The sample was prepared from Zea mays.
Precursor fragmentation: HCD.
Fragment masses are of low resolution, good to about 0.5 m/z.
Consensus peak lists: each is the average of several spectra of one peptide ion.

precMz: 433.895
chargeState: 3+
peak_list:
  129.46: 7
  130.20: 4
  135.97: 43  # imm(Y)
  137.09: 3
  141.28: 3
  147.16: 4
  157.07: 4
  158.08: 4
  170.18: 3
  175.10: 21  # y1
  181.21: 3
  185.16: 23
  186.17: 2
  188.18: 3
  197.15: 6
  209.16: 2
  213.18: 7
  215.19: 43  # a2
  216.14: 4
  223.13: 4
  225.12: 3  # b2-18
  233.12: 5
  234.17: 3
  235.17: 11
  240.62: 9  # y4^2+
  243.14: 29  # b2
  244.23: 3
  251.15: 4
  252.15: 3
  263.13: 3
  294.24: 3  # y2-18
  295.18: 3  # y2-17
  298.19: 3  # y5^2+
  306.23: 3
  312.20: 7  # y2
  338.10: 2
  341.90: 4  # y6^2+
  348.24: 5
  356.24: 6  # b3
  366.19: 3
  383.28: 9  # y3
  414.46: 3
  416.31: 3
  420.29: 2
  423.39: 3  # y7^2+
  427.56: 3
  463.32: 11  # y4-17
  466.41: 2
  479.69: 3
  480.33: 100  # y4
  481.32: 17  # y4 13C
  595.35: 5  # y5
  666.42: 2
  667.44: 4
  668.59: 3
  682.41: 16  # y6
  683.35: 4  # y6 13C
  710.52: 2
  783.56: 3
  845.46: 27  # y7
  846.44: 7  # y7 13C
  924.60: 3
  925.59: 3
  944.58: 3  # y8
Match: LELVYSDPAHR (confidence 99%)
PTMs: none
Share of listed intensity explained: 69%
Bond coverage: 9 of 10
Order taken from the database: L1-E2